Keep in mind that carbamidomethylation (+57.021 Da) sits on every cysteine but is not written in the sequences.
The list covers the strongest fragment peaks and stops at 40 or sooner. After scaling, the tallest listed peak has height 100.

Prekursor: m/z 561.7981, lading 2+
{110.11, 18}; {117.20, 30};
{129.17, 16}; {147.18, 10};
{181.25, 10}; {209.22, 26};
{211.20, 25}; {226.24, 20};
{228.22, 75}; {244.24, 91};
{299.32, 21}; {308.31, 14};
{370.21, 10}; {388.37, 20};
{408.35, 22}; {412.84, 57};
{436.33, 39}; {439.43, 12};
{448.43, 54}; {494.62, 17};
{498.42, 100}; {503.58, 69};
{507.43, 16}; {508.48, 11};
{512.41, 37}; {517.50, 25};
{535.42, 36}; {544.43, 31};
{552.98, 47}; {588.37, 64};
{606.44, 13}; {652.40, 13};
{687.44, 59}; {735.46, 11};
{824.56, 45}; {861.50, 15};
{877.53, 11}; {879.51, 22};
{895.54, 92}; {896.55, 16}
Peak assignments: 147.18: y1; 244.24: y2; 388.37: y4; 588.37: y6; 687.44: y7; 824.56: y8; 412.84: y8++; 895.54: y9; 448.43: y9++; 512.41: y10++; 228.22: b2; 299.32: b3; 436.33: b4; 535.42: b5; 606.44: b6; 735.46: b7; 879.51: b9; 129.17: y1-H2O; 226.24: y2-H2O; 370.21: y4-H2O; 877.53: y9-H2O; 439.43: y9-H2O++; 211.20: b2-NH3; 861.50: b9-H2O; 408.35: a4; 507.43: a5; 517.50: y5 or b5-H2O; 552.98: parent-H2O++; 110.11: imm. H; 896.55: y9 M+1
Sequence: VQAHVAEGSPK
Estimated confidence: 0.99
Modifications: none; Molecular formula: C48H79N15O16; Intensity explained: 76%; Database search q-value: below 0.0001; Observed mass: 1121.582 Da; Stretches of unproven order: G8-S9

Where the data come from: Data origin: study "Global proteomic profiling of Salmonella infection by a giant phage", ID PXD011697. Recorded for this sample: organism: Salmonella enterica serovar Typhimurium; material: cells; medium: M9CA medium with glucose. The peptides come from proteins digested with trypsin. MS used: Orbitrap Fusion Lumos. Expect fragment mass errors of up to 0.5 m/z.